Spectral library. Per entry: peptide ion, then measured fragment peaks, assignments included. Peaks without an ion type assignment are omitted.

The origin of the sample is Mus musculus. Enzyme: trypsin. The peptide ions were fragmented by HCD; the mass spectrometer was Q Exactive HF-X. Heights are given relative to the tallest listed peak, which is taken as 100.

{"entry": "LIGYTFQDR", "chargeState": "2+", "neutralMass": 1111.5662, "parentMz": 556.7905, "mz": [84.045, 86.097, 88.040, 120.081, 136.076, 175.119, 199.181, 227.175, 666.322, 829.395, 886.405, 999.501], "intensity": [13, 100, 4, 26, 36, 25, 36, 7, 5, 2, 23, 1], "ann": ["Imm-Q-NH3", "Imm-L/I", "Imm-D", "Imm-F", "Imm-Y", "y1+", "a2+", "b2+", "y5+", "y6+", "y7+", "y8+"]}
Conf.: confident, 99%

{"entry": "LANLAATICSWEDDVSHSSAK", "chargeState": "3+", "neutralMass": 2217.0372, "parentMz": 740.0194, "mz": [157.134, 159.092, 185.129, 186.087, 200.139, 226.119, 228.135, 244.129, 299.171, 370.209, 384.261, 392.214, 412.257, 455.299, 466.270, 483.294, 529.272, 616.304, 630.778, 674.290, 715.378, 725.798, 782.337, 830.399, 832.860, 868.379, 903.905, 945.425, 1056.454, 1074.468, 1242.540, 1260.547, 1329.563, 1347.583, 1432.577, 1450.591, 1563.676, 1664.730], "intensity": [38, 29, 46, 15, 36, 15, 29, 19, 100, 15, 14, 20, 10, 5, 6, 7, 15, 31, 6, 11, 14, 16, 11, 19, 14, 18, 18, 35, 9, 44, 3, 24, 3, 28, 6, 49, 10, 6], "ann": ["a2+", "Imm-W", "b2+", "internal-AN", "y2-H2O+", "internal-AAT-H2O", "internal-NL", "internal-AAT", "b3+", "internal-ANLA", "a4+", "y4+", "b4+", "a5+", "b5-NH3+", "b5+", "y5+", "y6+", "y11++", "y12++", "y7+", "y13++", "y14++", "y8+", "y15++", "y16++", "y17++", "y9+", "y10-H2O+", "y10+", "y11-H2O+", "y11+", "y12-H2O+", "y12+", "y13-H2O+", "y13+", "y14+", "y15+"]}
Conf.: confident, 99%

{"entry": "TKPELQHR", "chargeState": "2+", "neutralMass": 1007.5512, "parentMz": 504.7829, "mz": [70.066, 74.061, 84.045, 84.082, 86.097, 101.072, 102.056, 175.119, 212.140, 230.151, 285.167, 390.212, 553.323, 682.365, 762.397, 779.417], "intensity": [33, 5, 57, 32, 21, 44, 20, 26, 16, 29, 25, 54, 15, 7, 4, 100], "ann": ["Imm-P", "a1+", "Imm-E-H2O", "Imm-K-NH3", "Imm-L/I", "Imm-Q", "Imm-E", "y1+", "b2-H2O+", "b2+", "b5++", "y6++", "y4+", "y5+", "y6-NH3+", "y6+"]}
Conf.: confident, 99%

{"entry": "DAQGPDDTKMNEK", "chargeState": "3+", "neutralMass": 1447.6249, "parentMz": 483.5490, "mz": [129.103, 147.113, 159.077, 187.072, 258.146, 328.114, 375.697, 390.200, 521.240, 539.253, 567.759, 622.785, 623.277, 649.338, 750.381, 865.403, 980.435], "intensity": [94, 44, 100, 34, 13, 6, 11, 7, 17, 18, 50, 10, 26, 8, 15, 9, 8], "ann": ["y1-H2O+", "y1+", "a2+", "b2+", "y2-H2O+", "internal-PDD", "y6++", "y3+", "y4+", "y9++", "y10++", "y11-H2O++", "y11-NH3++", "y5+", "y6+", "y7+", "y8+"]}
Conf.: confident, 99%